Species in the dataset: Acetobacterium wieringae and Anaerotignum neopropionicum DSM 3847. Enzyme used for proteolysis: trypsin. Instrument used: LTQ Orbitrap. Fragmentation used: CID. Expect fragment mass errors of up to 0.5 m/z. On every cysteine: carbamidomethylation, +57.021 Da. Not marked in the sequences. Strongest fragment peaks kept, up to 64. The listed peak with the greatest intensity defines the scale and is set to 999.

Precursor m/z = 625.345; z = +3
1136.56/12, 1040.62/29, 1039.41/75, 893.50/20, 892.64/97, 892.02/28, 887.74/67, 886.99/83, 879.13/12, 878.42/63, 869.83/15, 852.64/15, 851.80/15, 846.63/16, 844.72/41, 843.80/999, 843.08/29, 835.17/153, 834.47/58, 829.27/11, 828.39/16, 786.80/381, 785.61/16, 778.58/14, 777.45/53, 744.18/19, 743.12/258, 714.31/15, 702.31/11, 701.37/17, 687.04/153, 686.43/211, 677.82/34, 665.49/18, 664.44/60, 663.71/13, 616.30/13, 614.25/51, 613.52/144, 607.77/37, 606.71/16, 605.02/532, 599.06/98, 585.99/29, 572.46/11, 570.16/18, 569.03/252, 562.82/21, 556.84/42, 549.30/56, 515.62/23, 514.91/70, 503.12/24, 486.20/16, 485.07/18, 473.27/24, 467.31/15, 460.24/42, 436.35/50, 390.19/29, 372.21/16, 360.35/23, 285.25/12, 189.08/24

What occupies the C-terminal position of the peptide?
Residue: lysine (K).

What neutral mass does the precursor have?
1873.013 Da [(m/z − 1.00728) × 3].

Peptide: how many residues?
It has 17 residues.

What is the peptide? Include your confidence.
TSNSIEVDGVKIELLEK
Reliability: 0.99
Alternatives: none close

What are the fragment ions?
189.08 b2
390.19 b4
503.12 b5
514.91 y9^2
562.82 y15^3
686.43 y12^2
687.04 b13^2
743.12 y13^2
777.45 y14-18^2
786.80 y14^2
834.47 y15-18^2
843.80 y15^2
886.99 y16^2

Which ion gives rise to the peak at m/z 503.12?
m/z 503.12 corresponds to b5, i.e. the first 5 residues (TSNSI), charge 1+.

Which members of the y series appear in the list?
y9, y12, y13, y14, y15 and y16.

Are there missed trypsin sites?
Missed after K11; count 1.

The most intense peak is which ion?
m/z: 843.80 | Ion: y15^2 | Description: the last 15 residues (NSIEVDGVKIELLEK), charge 2+